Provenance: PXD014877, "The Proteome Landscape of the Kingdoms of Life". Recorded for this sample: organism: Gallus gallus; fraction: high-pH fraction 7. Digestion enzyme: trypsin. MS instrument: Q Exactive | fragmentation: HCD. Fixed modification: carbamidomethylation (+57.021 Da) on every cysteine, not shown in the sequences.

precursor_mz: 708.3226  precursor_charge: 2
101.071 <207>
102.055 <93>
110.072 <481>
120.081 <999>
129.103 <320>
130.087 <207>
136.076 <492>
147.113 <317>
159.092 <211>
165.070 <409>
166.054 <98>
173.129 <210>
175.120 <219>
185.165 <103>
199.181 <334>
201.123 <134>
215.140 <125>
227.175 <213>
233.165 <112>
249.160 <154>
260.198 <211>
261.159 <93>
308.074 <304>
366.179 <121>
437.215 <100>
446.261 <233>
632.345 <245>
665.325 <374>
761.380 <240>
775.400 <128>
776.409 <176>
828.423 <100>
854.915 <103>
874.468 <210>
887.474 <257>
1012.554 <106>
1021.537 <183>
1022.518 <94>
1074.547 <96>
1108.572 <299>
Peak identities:
| m/z | ion |
|---|---|
| 147.113 | y1 |
| 260.198 | y2 |
| 446.261 | y4 |
| 632.345 | y5 |
| 761.380 | y6 |
| 874.468 | y7 |
| 1021.537 | y8 |
| 1108.572 | y9 |
| 308.074 | b2 |
| 129.103 | y1-H2O |
| 130.087 | y1-NH3 |
| 233.165 | FL-CO internal |
| 261.159 | FL internal |
| 102.055 | E immonium |
| 120.081 | F immonium |
| 159.092 | W immonium |
Interpretation: M(+15.99)CSFLEWGELK, 99%
Mods: oxidation on M1; Monoisotopic mass: 1414.6261 Da; Precursor mass error: +3.2 ppm; Backbone bonds with an ion: 8 of 10; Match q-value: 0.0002; Protein: Adaptor related protein complex 1 subunit sigma 1 (LOC107050649, A0A8V0XB31); Protein positions: 46-56; Protein's organism: Gallus gallus; Observed mass: 1414.631 Da; Order not fixed by the main ion series: M1-C2, G8-E9